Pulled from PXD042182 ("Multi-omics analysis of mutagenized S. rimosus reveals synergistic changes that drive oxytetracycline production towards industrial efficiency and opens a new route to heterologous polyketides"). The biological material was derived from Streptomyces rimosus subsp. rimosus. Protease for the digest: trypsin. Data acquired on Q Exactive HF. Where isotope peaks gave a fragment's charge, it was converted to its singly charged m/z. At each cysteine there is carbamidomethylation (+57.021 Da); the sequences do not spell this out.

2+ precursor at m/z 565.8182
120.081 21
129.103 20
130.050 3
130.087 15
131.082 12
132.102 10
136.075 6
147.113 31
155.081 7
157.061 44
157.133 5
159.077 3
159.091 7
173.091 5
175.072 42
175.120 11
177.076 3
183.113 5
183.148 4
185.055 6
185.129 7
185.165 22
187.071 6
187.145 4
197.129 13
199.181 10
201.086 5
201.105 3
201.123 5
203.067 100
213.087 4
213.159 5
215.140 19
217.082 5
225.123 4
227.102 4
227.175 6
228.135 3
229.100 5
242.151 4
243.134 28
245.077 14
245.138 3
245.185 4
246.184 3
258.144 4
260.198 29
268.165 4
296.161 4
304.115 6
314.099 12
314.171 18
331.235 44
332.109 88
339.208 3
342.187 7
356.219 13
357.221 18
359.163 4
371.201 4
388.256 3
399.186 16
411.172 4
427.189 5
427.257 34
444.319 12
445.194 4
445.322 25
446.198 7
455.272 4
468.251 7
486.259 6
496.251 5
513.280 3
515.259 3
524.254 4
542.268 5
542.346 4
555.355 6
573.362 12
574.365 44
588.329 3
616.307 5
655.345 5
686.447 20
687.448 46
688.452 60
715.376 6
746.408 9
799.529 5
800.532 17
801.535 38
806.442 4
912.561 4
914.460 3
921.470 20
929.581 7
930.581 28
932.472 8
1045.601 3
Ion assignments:
y(1) 147.113
y(2) 260.198
y(3) 331.235
y(4) 444.319
y(5) 573.362
y(6) 686.447
y(7) 799.529
b(2) 203.067
b(3) 332.109
b(4) 445.194
y(1)-H2O 129.103
y(1)-NH3 130.087
y(5)-H2O 555.355
b(2)-H2O 185.055
b(3)-H2O 314.099
a(2) 175.072
a(3) 304.115
EIA-H2O internal 296.161
EIA internal 314.171
ELL internal 356.219
LEIA internal 427.257
Peptide candidates:
* SDELLEIALK [99%]
Mods: none
Monoisotopic mass: 1129.6231 Da
Error: -1.1 ppm
Intensity explained: 40%
Bond coverage: 8 of 9
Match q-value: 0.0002
Protein match: Citrate synthase (gltA2, A0ABY3Z882)
Taxon: Streptomyces rimosus
Order not fixed by the main ion series: S1-D2